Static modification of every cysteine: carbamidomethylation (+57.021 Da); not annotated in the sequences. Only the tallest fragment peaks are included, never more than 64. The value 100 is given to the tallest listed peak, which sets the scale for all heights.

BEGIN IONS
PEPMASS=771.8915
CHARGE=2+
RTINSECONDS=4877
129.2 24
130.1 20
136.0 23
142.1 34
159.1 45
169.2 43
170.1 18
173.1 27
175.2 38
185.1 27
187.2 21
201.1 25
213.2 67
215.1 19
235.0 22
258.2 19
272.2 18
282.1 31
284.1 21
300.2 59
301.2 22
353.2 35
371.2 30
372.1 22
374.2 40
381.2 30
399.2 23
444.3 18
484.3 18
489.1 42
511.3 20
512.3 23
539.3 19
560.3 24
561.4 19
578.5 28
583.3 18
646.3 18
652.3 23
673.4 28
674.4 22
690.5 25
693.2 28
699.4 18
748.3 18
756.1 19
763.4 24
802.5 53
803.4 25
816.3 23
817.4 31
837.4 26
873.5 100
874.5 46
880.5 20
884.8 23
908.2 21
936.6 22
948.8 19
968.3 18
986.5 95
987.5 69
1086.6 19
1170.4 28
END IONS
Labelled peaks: b2 = 159.1, y1 = 175.2, b4-H2O = 353.2, b4 = 371.2, y3 = 374.2, y4 = 489.1, b6-H2O = 539.3, y5 = 560.3, b7-H2O = 652.3, y6 = 673.4, y7 = 802.5, y7 isotope = 803.4, y8 = 873.5, y8 isotope = 874.5, y9 = 986.5, y9 isotope = 987.5
Peptide candidates:
1. SAPDSVLAELADAQR (confidence 0.99)
PTMs: none | Chemical formula: C64H107N19O25 | Monoisotopic mass: 1541.7686 Da | Explained intensity: 38% | Bonds covered: 10 of 14 | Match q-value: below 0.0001 | Neutral mass: 1541.768 Da | Stretches of unproven order: S1-A2, P3-D4, S5-V6, A13-Q14

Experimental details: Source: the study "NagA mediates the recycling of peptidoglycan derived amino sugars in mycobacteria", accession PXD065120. Material from Mycolicibacterium smegmatis was analysed. Sample conditions: material: whole cells; medium: Middlebrook 7H9; time: mid-exponential phase (OD600 0.8); genotype: wild type. Digest: trypsin. Mass spectrometer used: Orbitrap Fusion. Expect fragment mass errors of up to 0.5 m/z.